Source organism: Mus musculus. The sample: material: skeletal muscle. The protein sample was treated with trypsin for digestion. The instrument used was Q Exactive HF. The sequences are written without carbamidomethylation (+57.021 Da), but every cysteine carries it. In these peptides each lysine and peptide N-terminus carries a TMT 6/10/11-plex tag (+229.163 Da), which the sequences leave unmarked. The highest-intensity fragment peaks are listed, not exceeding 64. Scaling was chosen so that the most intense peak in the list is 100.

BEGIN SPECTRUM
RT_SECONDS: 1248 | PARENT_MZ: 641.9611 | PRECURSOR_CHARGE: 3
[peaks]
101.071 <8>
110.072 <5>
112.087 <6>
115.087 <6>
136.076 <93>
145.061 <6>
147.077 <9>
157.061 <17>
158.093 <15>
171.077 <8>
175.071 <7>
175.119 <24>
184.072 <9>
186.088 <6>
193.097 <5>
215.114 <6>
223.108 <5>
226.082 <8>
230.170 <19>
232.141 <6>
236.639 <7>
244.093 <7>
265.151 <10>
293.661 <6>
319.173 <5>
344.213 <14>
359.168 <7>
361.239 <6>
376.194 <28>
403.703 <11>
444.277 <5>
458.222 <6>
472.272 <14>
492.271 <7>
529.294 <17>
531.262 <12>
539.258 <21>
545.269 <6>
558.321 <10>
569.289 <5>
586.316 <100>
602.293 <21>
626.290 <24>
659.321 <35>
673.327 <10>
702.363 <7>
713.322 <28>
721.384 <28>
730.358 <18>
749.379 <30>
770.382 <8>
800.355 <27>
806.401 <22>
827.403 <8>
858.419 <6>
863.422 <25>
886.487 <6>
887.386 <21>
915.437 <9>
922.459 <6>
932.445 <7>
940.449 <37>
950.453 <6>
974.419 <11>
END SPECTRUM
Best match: NQGGYGGSSSSSSYGSGR, very high, 99%
Formula: C74[13C]4H119N24[15N]O32
Theoretical neutral mass: 1922.8558 Da
Precursor error: +3.0 ppm
Explained intensity: 70%
Peak assignments: 101.071 imm. Q, 112.087 imm. R-NH3, 136.076 imm. Y, 145.061 int(GS), 147.077 int(SS-CO), 157.061 int(SS-H2O), 158.093 y1-NH3, 175.071 int(SS), 175.119 y1, 186.088 int(QG), 215.114 y2-NH3, 230.170 tag ion, 232.141 y2, 319.173 y3, 344.213 b1, 359.168 y4-NH3, 376.194 y4, 444.277 a2, 472.272 b2, 529.294 b3, 539.258 y5, 558.321 a4, 569.289 b4-NH3, 586.316 b4, 626.290 y6, 713.322 y7, 721.384 a5, 749.379 b5, 800.355 y8, 806.401 b6, 863.422 b7, 887.386 y9, 922.459 a8, 932.445 b8-H2O, 950.453 b8, 974.419 y10